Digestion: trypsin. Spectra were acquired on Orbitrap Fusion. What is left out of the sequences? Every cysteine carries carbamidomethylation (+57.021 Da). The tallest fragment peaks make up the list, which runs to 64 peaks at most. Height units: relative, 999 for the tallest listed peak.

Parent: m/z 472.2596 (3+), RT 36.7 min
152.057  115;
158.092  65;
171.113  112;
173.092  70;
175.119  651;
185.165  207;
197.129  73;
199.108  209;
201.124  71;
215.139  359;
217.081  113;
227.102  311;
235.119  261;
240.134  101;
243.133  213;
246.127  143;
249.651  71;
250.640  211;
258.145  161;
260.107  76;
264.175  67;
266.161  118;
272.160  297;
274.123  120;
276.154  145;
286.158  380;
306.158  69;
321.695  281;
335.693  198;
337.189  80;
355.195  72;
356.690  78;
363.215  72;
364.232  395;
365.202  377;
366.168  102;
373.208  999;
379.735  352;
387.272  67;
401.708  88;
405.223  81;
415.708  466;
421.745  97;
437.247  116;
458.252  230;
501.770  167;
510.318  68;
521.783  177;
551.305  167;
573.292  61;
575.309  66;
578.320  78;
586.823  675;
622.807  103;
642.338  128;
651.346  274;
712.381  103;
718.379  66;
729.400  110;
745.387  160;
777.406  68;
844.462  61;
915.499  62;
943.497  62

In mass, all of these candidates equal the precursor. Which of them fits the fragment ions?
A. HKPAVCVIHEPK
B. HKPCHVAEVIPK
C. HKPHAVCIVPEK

C. b and y ions matched in the spectrum: 5 for A, 4 for B and 15 for C.

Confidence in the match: 99%
What each peak is: 373.21 (y3), 415.71 (b7^2), 286.16 (b5^2), 458.25 (y8^2), 250.64 (b4^2), 335.69 (b6^2), 521.78 (b9^2), 258.15 (y2-H2O), 745.39 (y6), 276.15 (y2), 266.16 (b2), 405.22 (int(PHAV)), 355.20 (y3-H2O), 363.22 (b3), 306.16 (int(PHA)), 575.31 (y10^2), 943.50 (b8), 915.50 (y8), 844.46 (y7)